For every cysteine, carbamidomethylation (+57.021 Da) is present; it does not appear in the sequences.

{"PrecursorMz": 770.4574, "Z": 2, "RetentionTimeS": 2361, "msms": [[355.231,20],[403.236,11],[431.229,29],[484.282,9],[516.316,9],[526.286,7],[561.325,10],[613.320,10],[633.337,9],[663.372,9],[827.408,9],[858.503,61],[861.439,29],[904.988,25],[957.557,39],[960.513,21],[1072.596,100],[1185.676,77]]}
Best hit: VAALLDVSPITDVVK
Assignment confidence: 0.90
Modifications: none
Chemical formula: C70H122N16O22
Theoretical neutral mass: 1538.8920 Da
Precursor error: +5.4 ppm
Bond coverage: 5 of 14
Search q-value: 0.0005
Protein: Electron transfer flavoprotein subunit alpha, mitochondrial (ETFA, Q9C6I6)
Organism: Arabidopsis thaliana
Measured neutral mass: 1538.900 Da
Order not fixed by the main ion series: V1-L4, S8-I10, T11-K15
Ion assignments:
561.33	y5
858.50	y8
957.56	y9
1072.60	y10
1185.68	y11
355.23	b4
526.29	internal-PITDV

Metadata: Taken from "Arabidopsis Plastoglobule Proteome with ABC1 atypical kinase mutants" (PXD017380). The origin of the sample is Arabidopsis thaliana. Recorded for this sample: strain: Col-0; time: 2.5 weeks growth; medium: soil, 16 hour photoperiod. Protein cleavage by trypsin. Instrument for these spectra: Q Exactive.